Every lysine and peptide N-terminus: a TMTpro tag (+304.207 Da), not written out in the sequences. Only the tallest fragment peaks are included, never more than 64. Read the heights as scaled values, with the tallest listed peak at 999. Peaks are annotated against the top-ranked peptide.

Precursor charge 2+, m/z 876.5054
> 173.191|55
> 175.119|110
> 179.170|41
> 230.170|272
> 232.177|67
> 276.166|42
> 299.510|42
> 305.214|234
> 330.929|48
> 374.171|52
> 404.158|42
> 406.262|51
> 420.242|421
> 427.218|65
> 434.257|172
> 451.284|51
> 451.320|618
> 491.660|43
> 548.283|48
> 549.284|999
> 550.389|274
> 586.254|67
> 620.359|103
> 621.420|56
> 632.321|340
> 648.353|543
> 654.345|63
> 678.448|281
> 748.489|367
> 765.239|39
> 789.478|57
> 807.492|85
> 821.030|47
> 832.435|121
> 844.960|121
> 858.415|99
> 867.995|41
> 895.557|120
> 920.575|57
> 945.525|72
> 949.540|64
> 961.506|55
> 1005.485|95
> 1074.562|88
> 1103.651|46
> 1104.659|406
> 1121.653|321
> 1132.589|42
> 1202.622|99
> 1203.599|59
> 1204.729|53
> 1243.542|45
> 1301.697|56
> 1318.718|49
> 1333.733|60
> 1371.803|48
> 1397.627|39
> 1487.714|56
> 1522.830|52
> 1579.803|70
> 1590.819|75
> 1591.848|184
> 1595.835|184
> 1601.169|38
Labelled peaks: 451.320: y1 +K, 550.389: y2 +V, 621.420: y3 +A, 678.448: y4 +G, 807.492: y5 +E, 920.575: y6 +L, 1104.659: y8 +PS, 434.257: b1 +E, 549.284: b2 +D, 648.353: b3 +V, 832.435: b5 +PS, 945.525: b6 +L, 1074.562: b7 +E, 1202.622: b9 +GA, 1301.697: b10 +V, 789.478: y5-H2O, 406.262: a1, 620.359: a3, 867.995: parent-NH3^2+, 427.218: PSLE internal, 305.214: cleaved tag
Best hit: EDVPSLEGAVK
Match probability: 0.99
Next best: none
PTMs: only the fixed ones
Formula: C65[13C]14H132N14[15N]4O25
Monoisotopic mass: 1750.9962 Da
Matched intensity: 51%
Backbone bonds with an ion: 9 of 10
From protein: GDP-fucose protein O-fucosyltransferase 2 (Pofut2, Q8VHI3)
Position in protein: 304-314
Neutral mass: 1750.996 Da
Order not shown by the fragments: P4-S5

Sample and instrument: Derived from Mus musculus. Sample conditions: strain: C57BL/6J; genotype: wild type; mixed in run: ages 6, 15, 24 and 30 months. Proteolysis was carried out with trypsin. Instrument of acquisition: Orbitrap Fusion Lumos.